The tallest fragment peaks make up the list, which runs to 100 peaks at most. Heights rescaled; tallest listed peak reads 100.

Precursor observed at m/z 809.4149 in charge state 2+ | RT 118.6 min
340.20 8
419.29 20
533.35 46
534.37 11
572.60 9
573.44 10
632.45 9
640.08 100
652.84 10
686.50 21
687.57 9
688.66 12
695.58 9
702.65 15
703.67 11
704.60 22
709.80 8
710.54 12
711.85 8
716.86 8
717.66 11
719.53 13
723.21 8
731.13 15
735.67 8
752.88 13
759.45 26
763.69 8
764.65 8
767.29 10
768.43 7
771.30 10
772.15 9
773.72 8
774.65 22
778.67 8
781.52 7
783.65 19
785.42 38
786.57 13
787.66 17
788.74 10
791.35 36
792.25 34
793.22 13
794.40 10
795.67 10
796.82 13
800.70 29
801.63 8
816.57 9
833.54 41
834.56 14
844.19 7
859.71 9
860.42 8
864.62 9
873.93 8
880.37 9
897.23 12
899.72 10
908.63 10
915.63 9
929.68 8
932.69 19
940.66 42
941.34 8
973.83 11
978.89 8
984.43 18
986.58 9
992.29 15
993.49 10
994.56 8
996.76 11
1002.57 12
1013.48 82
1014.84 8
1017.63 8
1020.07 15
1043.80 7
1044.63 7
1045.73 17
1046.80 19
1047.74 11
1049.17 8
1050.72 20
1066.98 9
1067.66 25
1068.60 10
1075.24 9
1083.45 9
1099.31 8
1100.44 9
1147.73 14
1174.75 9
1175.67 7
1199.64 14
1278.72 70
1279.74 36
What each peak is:
m/z 419.29: y3
m/z 533.35: y4
m/z 534.37: y4 M+1
m/z 573.44: b5
m/z 632.45: y5
m/z 686.50: b6
m/z 687.57: b6 M+1
m/z 719.53: y6
m/z 785.42: b7
m/z 786.57: b7 M+1
m/z 800.70: parent-H2O^2
m/z 833.54: y7
m/z 834.56: y7 M+1
m/z 899.72: b8
m/z 932.69: y8
m/z 986.58: b9
m/z 1045.73: y9
m/z 1067.66: b10-H2O
m/z 1174.75: y10
m/z 1175.67: y10 M+1
m/z 1199.64: b11
m/z 1278.72: b12-H2O
m/z 1279.74: b12-H2O M+1
Candidate sequences:
* (cam)-SGEIELVNSVNPFR (likely, 65%)

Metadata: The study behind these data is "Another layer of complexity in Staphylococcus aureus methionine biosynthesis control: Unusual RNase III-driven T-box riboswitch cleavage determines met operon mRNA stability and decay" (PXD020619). In terms of species, the sample is from Staphylococcus aureus subsp. aureus str. Newman. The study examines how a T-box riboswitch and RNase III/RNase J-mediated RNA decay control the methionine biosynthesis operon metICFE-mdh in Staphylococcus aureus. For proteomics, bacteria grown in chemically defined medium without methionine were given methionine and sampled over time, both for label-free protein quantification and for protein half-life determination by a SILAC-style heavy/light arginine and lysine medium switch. Cleaved with trypsin. Precursors were fragmented using CID. Expect fragment mass errors of up to 0.5 m/z.